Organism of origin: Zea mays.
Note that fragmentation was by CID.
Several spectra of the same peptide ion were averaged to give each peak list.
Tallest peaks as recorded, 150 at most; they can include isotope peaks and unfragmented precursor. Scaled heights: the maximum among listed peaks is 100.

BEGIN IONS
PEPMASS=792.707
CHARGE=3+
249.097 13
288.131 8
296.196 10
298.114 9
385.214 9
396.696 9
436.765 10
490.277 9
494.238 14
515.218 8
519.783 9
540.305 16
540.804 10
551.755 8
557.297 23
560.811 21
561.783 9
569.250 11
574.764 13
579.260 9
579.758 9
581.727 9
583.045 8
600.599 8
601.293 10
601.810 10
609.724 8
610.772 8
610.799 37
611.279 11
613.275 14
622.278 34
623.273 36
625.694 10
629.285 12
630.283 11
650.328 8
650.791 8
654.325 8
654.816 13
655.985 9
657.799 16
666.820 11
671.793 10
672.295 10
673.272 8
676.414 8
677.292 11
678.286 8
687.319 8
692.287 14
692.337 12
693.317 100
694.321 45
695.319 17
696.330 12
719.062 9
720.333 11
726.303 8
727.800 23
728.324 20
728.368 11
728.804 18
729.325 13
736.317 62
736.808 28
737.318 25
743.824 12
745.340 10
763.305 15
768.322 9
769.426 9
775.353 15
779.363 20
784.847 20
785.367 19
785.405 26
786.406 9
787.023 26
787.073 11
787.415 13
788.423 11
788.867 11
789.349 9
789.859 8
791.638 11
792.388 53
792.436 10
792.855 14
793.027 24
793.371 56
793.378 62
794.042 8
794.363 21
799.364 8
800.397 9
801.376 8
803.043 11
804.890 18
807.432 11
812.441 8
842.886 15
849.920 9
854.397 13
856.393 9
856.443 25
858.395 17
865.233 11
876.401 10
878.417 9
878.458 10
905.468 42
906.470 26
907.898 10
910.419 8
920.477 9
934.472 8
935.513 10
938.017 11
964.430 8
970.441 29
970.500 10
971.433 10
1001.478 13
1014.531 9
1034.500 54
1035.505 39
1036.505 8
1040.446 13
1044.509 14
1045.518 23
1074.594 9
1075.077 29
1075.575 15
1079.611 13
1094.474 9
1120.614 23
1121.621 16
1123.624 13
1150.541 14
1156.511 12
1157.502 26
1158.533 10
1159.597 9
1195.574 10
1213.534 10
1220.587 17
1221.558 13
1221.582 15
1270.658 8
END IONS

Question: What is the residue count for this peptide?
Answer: The peptide is 20 residues long.

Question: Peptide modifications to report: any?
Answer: Negative.

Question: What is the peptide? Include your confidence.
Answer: EHNTFVAGNWWELVAENMTK (prob. 0.99)

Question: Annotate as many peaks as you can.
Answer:
693.317  y(6)
736.317  b(12) 2+
1034.500  y(9)
694.321  y(6) 13C
905.468  y(8)
1035.505  y(9) 13C
610.799  y(10) 2+
622.278  y(5)
970.441  b(9)
736.808  b(12) 2+ 13C
906.470  y(8) 13C
787.023  prec-NH3 3+
737.318  b(12) 2+ 13C2
727.800  b(12)-NH3 2+
728.324  b(6)
695.319  y(6) 13C2
1220.587  y(10)
1221.582  y(10) 13C
775.353  y(7)-NH3
249.097  b(2)-H2O
729.325  b(6) 13C
696.330  y(6) 13C3
1156.511  b(10)
671.793  b(11) 2+
672.295  b(11) 2+ 13C
971.433  b(9) 13C
789.349  y(13) 2+
396.696  y(7) 2+
856.393  b(8)
799.364  b(7)
789.859  y(13) 2+ 13C
1036.505  y(9) 13C2

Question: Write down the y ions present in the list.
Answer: y5, y6, y7, y8, y9, y10 and y13.